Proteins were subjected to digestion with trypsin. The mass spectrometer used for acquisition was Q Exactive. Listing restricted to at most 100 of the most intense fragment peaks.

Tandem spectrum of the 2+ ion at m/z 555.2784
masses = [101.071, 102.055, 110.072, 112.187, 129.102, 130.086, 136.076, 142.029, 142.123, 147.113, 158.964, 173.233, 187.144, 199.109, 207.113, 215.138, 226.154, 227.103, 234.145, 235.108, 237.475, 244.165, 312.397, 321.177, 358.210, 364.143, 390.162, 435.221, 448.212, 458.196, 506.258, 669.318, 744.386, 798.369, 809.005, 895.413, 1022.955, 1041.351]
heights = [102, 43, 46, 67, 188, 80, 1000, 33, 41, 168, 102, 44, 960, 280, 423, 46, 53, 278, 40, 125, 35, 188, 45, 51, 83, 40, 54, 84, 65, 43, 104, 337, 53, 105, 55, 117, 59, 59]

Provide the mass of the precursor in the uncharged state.
Computed: 1108.542 Da. Method: (m/z − 1.00728) × 2.

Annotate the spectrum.
y1 +K (147.113) | y2 +S (234.145) | y3 +S (321.177) | y4 +N (435.221) | y5 +A (506.258) | y6 +Y (669.318) | y7 +E (798.369) | y8 +P (895.413) | y8^2 (448.212) | b2 +TI (215.138) | y1-H2O (129.102) | y1-NH3 (130.086) | a2 (187.144) | int PE-CO (199.109) | int YA-CO (207.113) | int PE (227.103) | int YA (235.108) | Imm-E (102.055) | Imm-Y (136.076)

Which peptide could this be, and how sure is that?
TIPEYANSSK
Match confidence: confident

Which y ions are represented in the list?
y1, y2, y3, y4, y5, y6, y7 and y8.

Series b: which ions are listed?
b2.